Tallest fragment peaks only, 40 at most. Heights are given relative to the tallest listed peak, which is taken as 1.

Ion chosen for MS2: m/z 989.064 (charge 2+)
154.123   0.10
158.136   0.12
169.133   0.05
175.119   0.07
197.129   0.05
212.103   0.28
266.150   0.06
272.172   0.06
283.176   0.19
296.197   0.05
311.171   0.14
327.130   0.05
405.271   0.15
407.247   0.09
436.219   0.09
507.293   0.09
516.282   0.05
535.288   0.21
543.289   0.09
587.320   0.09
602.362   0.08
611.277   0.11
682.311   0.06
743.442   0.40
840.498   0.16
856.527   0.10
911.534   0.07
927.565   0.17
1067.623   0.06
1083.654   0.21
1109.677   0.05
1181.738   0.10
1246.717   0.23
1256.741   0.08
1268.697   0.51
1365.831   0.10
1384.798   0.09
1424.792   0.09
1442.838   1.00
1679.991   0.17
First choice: [Gln->pyro-Glu]-QIPNVPVYGVAIPTVTGLR (90%)
Molecular formula: C92H149N23O25; Share of listed intensity explained: 54%; Backbone bonds with an ion: 8 of 18; Protein: Paladin (CHLRE_01g054800v5, A0A2K3E8A8); Location: 58-76; Precursor neutral mass: 1976.113 Da
Ions assigned: 175.119 = y(1)+; 197.129 = a(2)+; 212.103 = int PN; 296.197 = int VPV; 311.171 = int PNV; 436.219 = b(4)+; 507.293 = a(5)+; 516.282 = int PVYGV; 535.288 = b(5)+; 587.320 = int PVYGVA; 743.442 = y(7)+; 856.527 = y(8)+; 927.565 = y(9)+; 1083.654 = y(11)+; 1246.717 = y(12)+; 1442.838 = y(14)+

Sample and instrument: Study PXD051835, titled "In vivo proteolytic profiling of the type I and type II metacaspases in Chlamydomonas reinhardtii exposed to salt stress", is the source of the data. Derived from Chlamydomonas reinhardtii. Cleavage enzyme: trypsin. The peptides were measured on Q Exactive HF.